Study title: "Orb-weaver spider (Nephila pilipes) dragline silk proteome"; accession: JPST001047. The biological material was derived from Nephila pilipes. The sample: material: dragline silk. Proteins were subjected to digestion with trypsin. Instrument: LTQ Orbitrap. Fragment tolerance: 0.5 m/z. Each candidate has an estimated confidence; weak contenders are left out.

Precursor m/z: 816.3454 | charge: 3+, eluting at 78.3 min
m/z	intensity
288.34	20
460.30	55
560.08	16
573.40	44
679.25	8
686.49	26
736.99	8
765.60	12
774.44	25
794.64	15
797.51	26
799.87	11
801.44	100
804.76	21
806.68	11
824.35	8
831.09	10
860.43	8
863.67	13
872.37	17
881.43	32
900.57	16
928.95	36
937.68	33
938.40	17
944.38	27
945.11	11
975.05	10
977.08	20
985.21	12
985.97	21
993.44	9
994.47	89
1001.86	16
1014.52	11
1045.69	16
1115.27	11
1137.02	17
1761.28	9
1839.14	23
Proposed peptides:
1. DNQSDN[+0.9840]GQDDNDNNVDILGDLR - leaning, 80%
2. DNQSDNGQ[+0.9840]DDNDNNVDILGDLR - doubtful, 15%
Source protein: Uncharacterized protein (NPIL_72661, A0A8X6MMH5)
Position in protein: 550-571
Organism: Nephila pilipes
Precursor neutral mass: 2446.014 Da
Peak identities (best match):
288.34	20	y(2)
460.30	55	y(4)
560.08	16	?
573.40	44	y(5)
679.25	8	y(12)^2+
686.49	26	y(6)
736.99	8	y(13)^2+
765.60	12	b(14)-H2O^2+
774.44	25	b(14)^2+
794.64	15	y(14)^2+
797.51	26	?
799.87	11	?
801.44	100	y(7)
804.76	21	?
806.68	11	?
824.35	8	?
831.09	10	?
860.43	8	b(8)
863.67	13	?
872.37	17	b(16)-H2O^2+
881.43	32	b(16)^2+
900.57	16	y(8)
928.95	36	b(17)-H2O^2+
937.68	33	b(17)^2+
938.40	17	?
944.38	27	y(17)^2+
945.11	11	?
975.05	10	?
977.08	20	?
985.21	12	?
985.97	21	?
993.44	9	?
994.47	89	b(18)^2+
1001.86	16	y(18)^2+
1014.52	11	y(9)
1045.69	16	y(19)^2+
1115.27	11	?
1137.02	17	b(21)^2+
1761.28	9	?
1839.14	23	?